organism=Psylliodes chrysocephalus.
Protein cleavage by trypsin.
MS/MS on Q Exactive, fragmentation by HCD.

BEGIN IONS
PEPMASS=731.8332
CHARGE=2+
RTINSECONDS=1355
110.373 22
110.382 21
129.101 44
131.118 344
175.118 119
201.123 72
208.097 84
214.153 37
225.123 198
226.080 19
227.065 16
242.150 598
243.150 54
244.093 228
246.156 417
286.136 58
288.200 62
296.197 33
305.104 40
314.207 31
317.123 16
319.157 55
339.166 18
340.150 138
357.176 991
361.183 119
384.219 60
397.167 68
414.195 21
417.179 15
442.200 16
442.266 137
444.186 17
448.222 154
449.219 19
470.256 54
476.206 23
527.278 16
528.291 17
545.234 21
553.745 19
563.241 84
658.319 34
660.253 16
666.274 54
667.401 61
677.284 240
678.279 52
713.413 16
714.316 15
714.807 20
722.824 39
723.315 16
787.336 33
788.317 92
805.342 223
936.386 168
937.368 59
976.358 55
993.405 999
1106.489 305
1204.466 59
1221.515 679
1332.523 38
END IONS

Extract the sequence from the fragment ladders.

With a charge of 2+, the precursor at m/z 731.8332 amounts to 1461.652 Da as a neutral molecule.

The y-ion series, read from the C-terminus, with a start of 19.018 (water plus a proton):
y1 175.118: +156.100 = R
y2 246.156: +71.038 = A
y3 361.183: +115.027 = D
y4 476.206: +115.023 = D
y5 563.241: +87.035 = S
y6 677.284: +114.043 = N
y7 805.342: +128.058 = Q
y8 936.386: +131.044 = M
y9 993.405: +57.019 = G
y10 1106.489: +113.084 = L/I
y11 1221.515: +115.026 = D
What is left from the last y ion to MH+: 241.14 = a gap consistent with L/I + Q

Starting from a proton (1.007), the b series reads from the N-terminus:
b2 242.150: +241.143 = a gap consistent with L/I + Q
b3 357.176: +115.026 = D
b4 470.256: +113.080 = L/I
b5 527.278: +57.022 = G
b6 658.319: +131.041 = M

Together the steps give [241.143 Da]DLGMQNSDDAR, with each open stretch written as its mass. L = Leu or Ile.

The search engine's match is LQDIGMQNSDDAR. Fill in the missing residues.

241.143: LQ, 241.143 by calculation
Whole peptide: calculated 1461.652 Da, measured 1461.652.

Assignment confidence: near certain
Peak annotations:
175.118: y1
214.153: a2
225.123: b2-NH3
242.150: b2
244.093: internal QD
246.156: y2
339.166: b3-H2O
340.150: b3-NH3
357.176: b3
361.183: y3
414.195: internal QDIG
417.179: internal DIGM
442.266: a4
470.256: b4
476.206: y4
527.278: b5
545.234: y5-H2O
553.745: y10++
563.241: y5
658.319: b6
660.253: y6-NH3
677.284: y6
722.824: precursor-H2O++
723.315: precursor-NH3++
787.336: y7-H2O
788.317: y7-NH3
805.342: y7
936.386: y8
993.405: y9
1106.489: y10
1221.515: y11